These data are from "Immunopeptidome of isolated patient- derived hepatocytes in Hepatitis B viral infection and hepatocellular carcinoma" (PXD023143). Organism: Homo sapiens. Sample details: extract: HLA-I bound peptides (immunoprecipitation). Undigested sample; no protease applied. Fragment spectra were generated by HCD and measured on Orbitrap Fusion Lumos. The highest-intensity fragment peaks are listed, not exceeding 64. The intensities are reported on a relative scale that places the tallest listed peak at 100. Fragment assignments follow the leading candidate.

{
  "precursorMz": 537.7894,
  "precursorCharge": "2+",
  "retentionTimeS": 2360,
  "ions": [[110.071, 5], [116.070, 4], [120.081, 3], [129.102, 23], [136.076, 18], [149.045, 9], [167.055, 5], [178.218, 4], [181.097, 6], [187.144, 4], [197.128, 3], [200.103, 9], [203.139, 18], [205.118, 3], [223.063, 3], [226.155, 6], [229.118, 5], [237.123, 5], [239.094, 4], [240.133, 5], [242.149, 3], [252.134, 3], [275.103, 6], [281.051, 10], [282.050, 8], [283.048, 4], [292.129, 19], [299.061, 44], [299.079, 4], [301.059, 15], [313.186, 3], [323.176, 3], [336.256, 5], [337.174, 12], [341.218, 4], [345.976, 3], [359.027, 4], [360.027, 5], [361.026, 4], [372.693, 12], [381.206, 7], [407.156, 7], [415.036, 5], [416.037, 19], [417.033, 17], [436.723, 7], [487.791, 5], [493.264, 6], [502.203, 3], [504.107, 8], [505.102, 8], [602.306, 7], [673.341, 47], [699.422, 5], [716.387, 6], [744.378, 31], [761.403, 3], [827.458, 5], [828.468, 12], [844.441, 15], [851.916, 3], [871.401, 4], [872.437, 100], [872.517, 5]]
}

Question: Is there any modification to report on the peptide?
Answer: The answer is no.

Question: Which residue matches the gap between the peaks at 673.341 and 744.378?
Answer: The gap amounts to 71.037; the matching residue is alanine (A) at residue mass 71.037.

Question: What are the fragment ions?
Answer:
203.139 → y2
602.306 → b6
673.341 → b7
337.174 → b7++
744.378 → b8
372.693 → b8++
872.437 → b9
436.723 → b9++
493.264 → b10++
313.186 → y3-H2O
716.387 → a8
844.441 → a9
200.103 → int GAA
292.129 → int YAG
136.076 → immonium Y

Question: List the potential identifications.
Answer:
#1 RPYAGGAAQLA	0.99

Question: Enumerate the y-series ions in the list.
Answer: y2.

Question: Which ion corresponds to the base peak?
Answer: m/z 872.437 is b9: the first 9 residues (RPYAGGAAQ), charge 1+.

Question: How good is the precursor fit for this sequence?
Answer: theoretical_mz=537.7882; error=+2.3 ppm.